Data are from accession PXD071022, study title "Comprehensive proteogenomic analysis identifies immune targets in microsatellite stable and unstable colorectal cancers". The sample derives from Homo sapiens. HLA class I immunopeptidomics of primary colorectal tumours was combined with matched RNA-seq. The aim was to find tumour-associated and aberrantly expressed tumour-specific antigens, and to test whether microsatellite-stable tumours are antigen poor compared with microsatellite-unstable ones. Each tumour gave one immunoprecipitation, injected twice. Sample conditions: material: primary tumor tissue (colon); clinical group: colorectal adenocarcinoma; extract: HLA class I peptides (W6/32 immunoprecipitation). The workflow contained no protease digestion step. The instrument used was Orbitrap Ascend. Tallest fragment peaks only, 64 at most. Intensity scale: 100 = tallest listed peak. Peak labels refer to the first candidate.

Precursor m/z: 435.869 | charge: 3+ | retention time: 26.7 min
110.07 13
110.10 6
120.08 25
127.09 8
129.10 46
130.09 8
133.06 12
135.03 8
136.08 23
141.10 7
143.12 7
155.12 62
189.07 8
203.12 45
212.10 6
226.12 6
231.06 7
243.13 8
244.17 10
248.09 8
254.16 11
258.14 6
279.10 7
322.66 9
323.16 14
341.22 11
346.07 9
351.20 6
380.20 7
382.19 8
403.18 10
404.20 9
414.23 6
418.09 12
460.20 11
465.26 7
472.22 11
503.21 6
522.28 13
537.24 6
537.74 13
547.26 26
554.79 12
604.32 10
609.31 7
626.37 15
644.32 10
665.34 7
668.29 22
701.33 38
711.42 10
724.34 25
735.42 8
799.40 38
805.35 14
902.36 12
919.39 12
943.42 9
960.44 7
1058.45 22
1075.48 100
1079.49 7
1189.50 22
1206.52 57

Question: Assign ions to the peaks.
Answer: immonium H = 110.07; y1+ = 133.06; immonium Y = 136.08; a2+ = 203.12; y2-NH3+ = 231.06; y2+ = 248.09; y6++ = 403.18; y7++ = 460.20; y5+ = 668.29; y6+ = 805.35; y7-NH3+ = 902.36; y7+ = 919.39; y9-NH3+ = 1058.45; y9+ = 1075.48; y10-NH3+ = 1189.50; y10+ = 1206.52

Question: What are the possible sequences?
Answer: VMGVNHEKYDN - 99%